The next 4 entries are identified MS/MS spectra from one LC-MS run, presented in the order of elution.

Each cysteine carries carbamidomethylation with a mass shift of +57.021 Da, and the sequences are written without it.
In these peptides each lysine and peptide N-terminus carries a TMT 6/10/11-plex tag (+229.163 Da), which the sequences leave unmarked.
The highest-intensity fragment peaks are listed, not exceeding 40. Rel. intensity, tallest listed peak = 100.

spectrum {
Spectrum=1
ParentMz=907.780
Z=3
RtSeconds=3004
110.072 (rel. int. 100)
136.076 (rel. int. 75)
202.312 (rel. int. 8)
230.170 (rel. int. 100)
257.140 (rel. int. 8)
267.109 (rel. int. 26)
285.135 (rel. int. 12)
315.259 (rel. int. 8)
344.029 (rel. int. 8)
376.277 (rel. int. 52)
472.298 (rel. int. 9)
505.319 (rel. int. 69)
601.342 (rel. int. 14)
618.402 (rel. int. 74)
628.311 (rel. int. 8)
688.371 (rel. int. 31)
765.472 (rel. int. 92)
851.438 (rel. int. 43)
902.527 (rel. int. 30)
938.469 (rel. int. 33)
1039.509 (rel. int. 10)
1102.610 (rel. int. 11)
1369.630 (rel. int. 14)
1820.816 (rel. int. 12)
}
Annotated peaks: y1 at 376.277 | y2 at 505.319 | y3 at 618.402 | y4 at 765.472 | y5 at 902.527 | y7 at 1102.610 | b2 at 472.298 | b3 at 601.342 | b4 at 688.371 | b5 at 851.438 | b6 at 938.469 | b7 at 1039.509 | b10 at 1369.630 | a1 at 315.259 | int(HF-CO) at 257.140 | int(EH) at 267.109 | int(HF) at 285.135 | immonium H at 110.072 | immonium Y at 136.076 | whole tag at 230.170
Interpretation: IEESYSTNTDSYAEHFIEK
Confidence: 0.99
Theoretical neutral mass: 2720.3223 Da
Organism: Danio rerio

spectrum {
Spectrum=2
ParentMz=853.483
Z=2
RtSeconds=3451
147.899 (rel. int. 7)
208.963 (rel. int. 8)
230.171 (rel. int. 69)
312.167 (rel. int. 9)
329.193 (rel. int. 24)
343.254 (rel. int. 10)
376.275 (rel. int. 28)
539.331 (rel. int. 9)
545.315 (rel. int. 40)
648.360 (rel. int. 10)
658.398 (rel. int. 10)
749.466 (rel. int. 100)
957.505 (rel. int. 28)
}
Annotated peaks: y3 at 329.193 | y5 at 539.331 | y7 at 749.466 | b3 at 545.315 | b4 at 658.398 | b7 at 957.505 | y3-NH3 at 312.167 | whole tag at 230.171
Interpretation: SLDISPDPIPIPGR
Confidence: 0.90
Theoretical neutral mass: 1704.9613 Da
Organism: Danio rerio

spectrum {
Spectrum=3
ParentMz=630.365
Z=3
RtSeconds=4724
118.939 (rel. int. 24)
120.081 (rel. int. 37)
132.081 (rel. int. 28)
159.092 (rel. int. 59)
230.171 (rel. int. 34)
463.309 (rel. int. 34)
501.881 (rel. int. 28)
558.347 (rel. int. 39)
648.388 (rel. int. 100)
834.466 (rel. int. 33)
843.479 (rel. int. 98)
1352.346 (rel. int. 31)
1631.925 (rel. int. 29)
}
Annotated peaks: y2 at 463.309 | y4 at 648.388 | y5 at 834.466 | b3 at 558.347 | b6 at 843.479 | immonium W at 159.092 | whole tag at 230.171
Interpretation: SIQLDGLVWGQSK
Confidence: 0.90
Theoretical neutral mass: 1888.0824 Da
Organism: Danio rerio

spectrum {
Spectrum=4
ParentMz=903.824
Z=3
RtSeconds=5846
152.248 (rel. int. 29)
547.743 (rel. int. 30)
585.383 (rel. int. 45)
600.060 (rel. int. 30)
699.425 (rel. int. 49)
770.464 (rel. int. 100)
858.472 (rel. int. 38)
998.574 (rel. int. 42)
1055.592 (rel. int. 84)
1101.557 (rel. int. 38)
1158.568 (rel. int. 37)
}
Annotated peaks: y8 at 858.472 | y11 at 1101.557 | y12 at 1158.568 | b3 at 585.383 | b4 at 699.425 | b5 at 770.464 | b7 at 998.574 | b8 at 1055.592
Interpretation: EIINAIDGVGGLGIGDGAPEIVTGSR
Confidence: 0.90
Theoretical neutral mass: 2708.4548 Da
Organism: Danio rerio

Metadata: The sample under study is from Danio rerio. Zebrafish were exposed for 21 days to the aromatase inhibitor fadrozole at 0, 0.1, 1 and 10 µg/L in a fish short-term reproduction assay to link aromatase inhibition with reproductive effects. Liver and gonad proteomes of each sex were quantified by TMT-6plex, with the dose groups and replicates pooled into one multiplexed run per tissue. The sample: material: testis; time: 21 days exposure. Protein cleavage by trypsin. Instrument | Q Exactive.